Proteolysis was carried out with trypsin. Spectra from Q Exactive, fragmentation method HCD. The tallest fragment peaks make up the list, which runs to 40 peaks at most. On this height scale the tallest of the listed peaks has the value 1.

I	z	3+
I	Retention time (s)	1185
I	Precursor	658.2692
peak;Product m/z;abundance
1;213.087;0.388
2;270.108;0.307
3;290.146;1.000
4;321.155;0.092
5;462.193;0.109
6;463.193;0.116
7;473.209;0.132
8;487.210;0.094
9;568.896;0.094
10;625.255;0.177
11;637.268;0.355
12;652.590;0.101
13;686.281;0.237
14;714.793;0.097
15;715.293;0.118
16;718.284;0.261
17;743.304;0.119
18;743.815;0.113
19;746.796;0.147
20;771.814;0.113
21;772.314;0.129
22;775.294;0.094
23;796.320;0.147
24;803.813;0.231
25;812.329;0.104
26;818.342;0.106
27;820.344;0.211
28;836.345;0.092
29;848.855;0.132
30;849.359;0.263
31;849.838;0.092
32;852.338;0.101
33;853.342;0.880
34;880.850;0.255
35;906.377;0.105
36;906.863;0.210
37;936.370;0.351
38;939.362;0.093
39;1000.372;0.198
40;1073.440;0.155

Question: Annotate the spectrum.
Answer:
290.146	y2
462.193	y4
625.255	y5
796.320	y7
853.342	y8
1000.372	y9
718.284	y14++
746.796	y15++
803.813	y17++
852.338	y18++
880.850	y19++
213.087	b2
270.108	b3
836.345	b11
487.210	b12++
1073.440	y10-CH4SO
686.281	y14-CH4SO++
714.793	y15-CH4SO++
771.814	y17-CH4SO++
820.344	y18-CH4SO++
848.855	y19-CH4SO++
463.193	b6-H2O
818.342	b11-H2O
652.590	p-NH3+++
715.293	y15-CH4SO++ M+1
772.314	y17-CH4SO++ M+1
849.359	y19-CH4SO++ M+1

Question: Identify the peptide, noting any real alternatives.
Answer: PDGPGGGPGGSHM[Oxidation]GGNYGDDR - 0.99

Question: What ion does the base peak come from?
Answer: The signal at m/z 290.146 corresponds to y2, namely the last 2 residues (DR), charge 1+.

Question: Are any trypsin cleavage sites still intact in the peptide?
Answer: It has none.